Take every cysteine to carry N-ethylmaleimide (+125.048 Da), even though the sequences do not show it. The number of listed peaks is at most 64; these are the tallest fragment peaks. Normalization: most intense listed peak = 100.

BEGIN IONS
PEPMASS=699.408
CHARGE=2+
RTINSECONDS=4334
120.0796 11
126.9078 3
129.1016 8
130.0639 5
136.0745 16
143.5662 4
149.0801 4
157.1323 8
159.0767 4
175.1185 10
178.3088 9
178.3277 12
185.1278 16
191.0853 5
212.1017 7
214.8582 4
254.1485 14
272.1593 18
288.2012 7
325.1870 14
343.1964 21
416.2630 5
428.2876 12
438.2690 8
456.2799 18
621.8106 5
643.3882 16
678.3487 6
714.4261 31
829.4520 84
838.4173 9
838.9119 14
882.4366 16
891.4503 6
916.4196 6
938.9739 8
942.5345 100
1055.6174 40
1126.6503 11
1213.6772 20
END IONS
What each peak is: 175.1185 -> y1; 288.2012 -> y2; 416.2630 -> y3; 643.3882 -> y5; 714.4261 -> y6; 829.4520 -> y7; 942.5345 -> y8; 1055.6174 -> y9; 1126.6503 -> y10; 1213.6772 -> y11; 185.1278 -> b2; 272.1593 -> b3; 343.1964 -> b4; 456.2799 -> b5; 254.1485 -> b3-H2O; 325.1870 -> b4-H2O; 438.2690 -> b5-H2O; 157.1323 -> a2; 428.2876 -> a5; 159.0767 -> internal AS
Proposed peptide: LASALLDANIQLR (almost certain, 99%)
Molecular formula: C61H108N18O19 | Calculated mass: 1396.8038 Da | Matched intensity: 75% | Backbone bonds with an ion: 10 of 12 | Measured neutral mass: 1396.801 Da | Order not fixed by the main ion series: L1-A2, N9-I10

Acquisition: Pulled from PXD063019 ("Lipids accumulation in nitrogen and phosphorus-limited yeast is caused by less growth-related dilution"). The study covers Yarrowia lipolytica and Rhodotorula toruloides. Recorded for this sample: strain: IFO0880; material: cells; method: label-free data-dependent acquisition, Orbitrap Fusion Lumos. Cleavage enzyme: trypsin. Fragmentation: HCD.